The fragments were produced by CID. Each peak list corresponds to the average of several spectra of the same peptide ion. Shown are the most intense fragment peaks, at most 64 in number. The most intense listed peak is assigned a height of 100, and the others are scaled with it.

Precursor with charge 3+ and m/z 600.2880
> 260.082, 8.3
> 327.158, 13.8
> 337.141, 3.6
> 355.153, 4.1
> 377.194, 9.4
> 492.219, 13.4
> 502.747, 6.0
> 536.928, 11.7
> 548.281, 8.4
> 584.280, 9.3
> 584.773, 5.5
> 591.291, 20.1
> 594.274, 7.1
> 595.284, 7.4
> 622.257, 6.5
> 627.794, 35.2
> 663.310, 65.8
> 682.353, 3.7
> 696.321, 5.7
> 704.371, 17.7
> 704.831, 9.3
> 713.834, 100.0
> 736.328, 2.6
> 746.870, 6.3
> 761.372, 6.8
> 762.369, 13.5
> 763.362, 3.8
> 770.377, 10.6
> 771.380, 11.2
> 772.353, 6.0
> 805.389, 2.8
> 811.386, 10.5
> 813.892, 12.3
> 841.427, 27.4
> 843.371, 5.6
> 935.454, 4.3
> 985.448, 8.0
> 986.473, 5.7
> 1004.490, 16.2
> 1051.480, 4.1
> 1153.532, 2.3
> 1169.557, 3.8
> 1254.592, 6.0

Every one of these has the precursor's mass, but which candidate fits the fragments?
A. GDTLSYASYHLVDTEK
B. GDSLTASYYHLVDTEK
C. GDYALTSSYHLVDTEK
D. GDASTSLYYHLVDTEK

Choose B, GDSLTASYYHLVDTEK. Number of matched b and y ions: 11 for A, 15 for B, 9 for C and 10 for D.

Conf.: confident
Annotation:
- 260.082: b3+
- 355.153: b4-H2O+
- 377.194: y3+
- 492.219: y4+
- 502.747: y8++
- 584.280: y9++
- 584.773: y9++ iso1
- 591.291: y5+
- 594.274: prec-H2O+++
- 627.794: y10++
- 663.310: y11++
- 704.371: y6+
- 704.831: y12-H2O++
- 713.834: y12++
- 761.372: y13-H2O++
- 770.377: y13++
- 813.892: y14++
- 841.427: y7+
- 986.473: y8-H2O+
- 1004.490: y8+
- 1254.592: y10+